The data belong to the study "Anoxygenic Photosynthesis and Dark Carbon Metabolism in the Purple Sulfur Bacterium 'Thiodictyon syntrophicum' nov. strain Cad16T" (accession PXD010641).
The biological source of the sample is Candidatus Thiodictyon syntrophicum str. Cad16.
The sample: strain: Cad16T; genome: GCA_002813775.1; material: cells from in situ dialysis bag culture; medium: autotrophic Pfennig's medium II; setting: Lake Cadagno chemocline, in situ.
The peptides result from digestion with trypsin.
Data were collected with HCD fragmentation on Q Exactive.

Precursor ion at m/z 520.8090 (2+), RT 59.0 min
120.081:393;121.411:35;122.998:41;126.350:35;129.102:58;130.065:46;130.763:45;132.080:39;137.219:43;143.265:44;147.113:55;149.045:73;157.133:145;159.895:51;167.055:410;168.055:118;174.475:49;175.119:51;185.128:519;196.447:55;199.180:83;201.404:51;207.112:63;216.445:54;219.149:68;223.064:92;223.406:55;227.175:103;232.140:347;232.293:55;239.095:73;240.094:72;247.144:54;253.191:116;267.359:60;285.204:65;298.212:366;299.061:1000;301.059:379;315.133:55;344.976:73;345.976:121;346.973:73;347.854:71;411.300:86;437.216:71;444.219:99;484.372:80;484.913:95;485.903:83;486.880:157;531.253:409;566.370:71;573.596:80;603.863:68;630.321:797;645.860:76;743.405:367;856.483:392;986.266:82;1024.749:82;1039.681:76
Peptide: LALLVSPDGR, 99%
Elemental formula: C46H81N13O14
Theoretical neutral mass: 1039.6026 Da
Bonds covered: 7 of 9
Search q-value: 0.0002
Protein: Quercetin 2,3-dioxygenase (THSYN_16615, A0A2K8UA18)
Taxon: Candidatus Thiodictyon
Neutral mass: 1039.603 Da
Order taken from the database: L1-A2, P7-D8
Labelled peaks: 157.133 -> a2, 175.119 -> y1, 185.128 -> b2, 232.140 -> y2, 298.212 -> b3, 411.300 -> b4, 444.219 -> y4, 531.253 -> y5, 630.321 -> y6, 743.405 -> y7, 856.483 -> y8